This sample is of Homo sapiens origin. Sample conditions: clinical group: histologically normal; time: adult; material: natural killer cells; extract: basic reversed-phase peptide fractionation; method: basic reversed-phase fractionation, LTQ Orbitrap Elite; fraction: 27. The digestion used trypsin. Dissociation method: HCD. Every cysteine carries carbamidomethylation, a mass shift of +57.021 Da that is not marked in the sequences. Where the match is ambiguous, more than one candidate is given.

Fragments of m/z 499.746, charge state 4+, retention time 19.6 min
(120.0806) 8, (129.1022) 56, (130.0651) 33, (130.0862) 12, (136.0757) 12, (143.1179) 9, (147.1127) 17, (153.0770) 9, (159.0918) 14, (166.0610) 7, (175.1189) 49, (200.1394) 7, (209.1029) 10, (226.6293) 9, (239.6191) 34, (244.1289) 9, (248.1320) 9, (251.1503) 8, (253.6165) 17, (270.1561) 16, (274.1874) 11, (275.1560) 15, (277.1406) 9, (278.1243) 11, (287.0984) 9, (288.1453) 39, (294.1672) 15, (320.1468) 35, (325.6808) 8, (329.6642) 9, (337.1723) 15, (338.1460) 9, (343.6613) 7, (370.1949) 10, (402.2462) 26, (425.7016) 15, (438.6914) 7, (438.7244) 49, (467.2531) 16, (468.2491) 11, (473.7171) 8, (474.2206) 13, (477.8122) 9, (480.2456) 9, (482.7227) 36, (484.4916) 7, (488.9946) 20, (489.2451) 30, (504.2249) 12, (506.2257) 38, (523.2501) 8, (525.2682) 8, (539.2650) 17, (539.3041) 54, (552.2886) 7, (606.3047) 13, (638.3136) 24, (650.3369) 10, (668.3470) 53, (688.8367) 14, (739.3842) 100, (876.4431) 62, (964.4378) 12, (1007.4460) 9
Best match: [Carbamyl]-HRWPTGDNIHAEHQVR (confidence 0.99)
Molecular formula: C85H126N32O25; Monoisotopic mass: 1994.9572 Da; Cleavages seen: 13 of 15; From protein: Pumilio homolog 1 (PUM1, Q14671); Location: 108-123
Ion assignments: 153.0770 (a1) | 159.0918 (imm W) | 175.1189 (y1) | 209.1029 (internal HA) | 251.1503 (internal IH) | 253.6165 (b3-NH3++) | 270.1561 (y4++) | 274.1874 (y2) | 287.0984 (internal GDN) | 320.1468 (b2-NH3) | 337.1723 (b2) | 338.1460 (internal HAE) | 370.1949 (y6++) | 402.2462 (y3) | 438.6914 (b7-NH3++) | 438.7244 (y7++) | 504.2249 (b8++) | 506.2257 (b3-NH3) | 523.2501 (b3) | 539.3041 (y4) | 552.2886 (y9++) | 638.3136 (y11++) | 650.3369 (y5-H2O) | 668.3470 (y5) | 688.8367 (y12++) | 739.3842 (y6) | 876.4431 (y7) | 1007.4460 (b8)